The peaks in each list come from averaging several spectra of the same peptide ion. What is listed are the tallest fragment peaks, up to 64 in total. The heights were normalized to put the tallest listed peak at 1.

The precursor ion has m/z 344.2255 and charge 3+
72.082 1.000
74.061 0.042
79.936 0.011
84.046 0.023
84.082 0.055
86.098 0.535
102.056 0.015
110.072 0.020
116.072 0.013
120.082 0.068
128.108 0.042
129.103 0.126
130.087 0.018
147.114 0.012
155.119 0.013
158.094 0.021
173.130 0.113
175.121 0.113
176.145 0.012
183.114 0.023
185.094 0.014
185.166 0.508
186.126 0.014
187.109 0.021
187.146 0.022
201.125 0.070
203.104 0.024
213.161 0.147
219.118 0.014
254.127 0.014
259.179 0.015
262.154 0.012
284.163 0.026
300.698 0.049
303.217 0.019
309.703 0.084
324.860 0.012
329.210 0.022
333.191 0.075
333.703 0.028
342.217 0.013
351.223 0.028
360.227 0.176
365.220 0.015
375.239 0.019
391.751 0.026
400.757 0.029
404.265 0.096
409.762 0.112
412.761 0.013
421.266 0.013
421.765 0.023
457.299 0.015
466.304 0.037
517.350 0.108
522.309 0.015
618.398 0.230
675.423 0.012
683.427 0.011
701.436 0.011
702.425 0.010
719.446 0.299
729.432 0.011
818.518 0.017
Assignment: VLVTTLTKR (prob. 99%)
Modified residues: none; Monoisotopic mass: 1029.6546 Da; Backbone bonds with an ion: 8 of 8; From protein: UvrABC system protein B (uvrB, P0A8F8); Location: 449-457; Residues whose order the peaks leave open: none
Interpreted peaks:
y1	175.121
y2	303.217
y3	404.265
y4	517.350
y4(2+)	259.179
y5	618.398
y5(2+)	309.703
y6	719.446
y6(2+)	360.227
y7	818.518
y7(2+)	409.762
y8(2+)	466.304
b2	213.161
y1-17	158.094
y5-18(2+)	300.698
y6-18	701.436
y6-17	702.425
y6-18(2+)	351.223
y7-18(2+)	400.757
y8-18(2+)	457.299
a2	185.166
int. VT-28	173.130
int. VT-18	183.114
int. TT-18	185.094
int. VT	201.125
int. TT	203.104
V immonium	72.082
T immonium	74.061
K-17 immonium	84.082
L/I immonium	86.098

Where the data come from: The sample was sourced from Escherichia coli. The experiment used HCD for fragmentation.